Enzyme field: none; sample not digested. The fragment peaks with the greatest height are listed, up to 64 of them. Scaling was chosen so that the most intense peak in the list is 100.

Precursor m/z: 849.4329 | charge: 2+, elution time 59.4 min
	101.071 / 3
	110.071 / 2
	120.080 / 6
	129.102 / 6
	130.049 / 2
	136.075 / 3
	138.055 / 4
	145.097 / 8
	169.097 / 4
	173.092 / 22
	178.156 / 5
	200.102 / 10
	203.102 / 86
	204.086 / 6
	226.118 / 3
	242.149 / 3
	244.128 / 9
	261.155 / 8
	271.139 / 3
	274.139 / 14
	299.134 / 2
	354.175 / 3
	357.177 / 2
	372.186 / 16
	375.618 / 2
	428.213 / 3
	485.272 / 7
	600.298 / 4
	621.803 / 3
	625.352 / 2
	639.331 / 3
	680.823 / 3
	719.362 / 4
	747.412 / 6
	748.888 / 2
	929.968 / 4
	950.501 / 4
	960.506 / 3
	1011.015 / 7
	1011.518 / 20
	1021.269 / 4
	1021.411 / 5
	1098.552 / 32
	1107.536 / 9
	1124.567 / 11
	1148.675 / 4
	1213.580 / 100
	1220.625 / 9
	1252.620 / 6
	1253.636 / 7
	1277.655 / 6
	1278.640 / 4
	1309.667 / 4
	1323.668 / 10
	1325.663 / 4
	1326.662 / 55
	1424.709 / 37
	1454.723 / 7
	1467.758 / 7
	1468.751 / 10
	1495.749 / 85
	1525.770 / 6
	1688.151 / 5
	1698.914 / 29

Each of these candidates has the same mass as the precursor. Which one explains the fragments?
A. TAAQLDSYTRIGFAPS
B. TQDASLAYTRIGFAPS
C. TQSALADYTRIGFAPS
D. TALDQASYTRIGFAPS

Best fit: A
Count of matched b and y ions: 20 for A, 11 for B, 11 for C and 14 for D.

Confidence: 0.99
Fragment annotation: Q immonium at 101.071, F immonium at 120.080, Y immonium at 136.075, a2 at 145.097, AP internal at 169.097, b2 at 173.092, AQ internal at 200.102, y2 at 203.102, b3-H2O at 226.118, QL internal at 242.149, b3 at 244.128, AAQ internal at 271.139, y3 at 274.139, b4-H2O at 354.175, QLD internal at 357.177, b4 at 372.186, AQLD internal at 428.213, b5 at 485.272, b6 at 600.298, b12++ at 639.331, y7 at 747.412, y9 at 1011.518, y10 at 1098.552, b10 at 1107.536, y11 at 1213.580, b11 at 1220.625, b12 at 1277.655, y12 at 1326.662, b13 at 1424.709, y13 at 1454.723, a14 at 1467.758, a14 isotope at 1468.751, b14 at 1495.749, y14 at 1525.770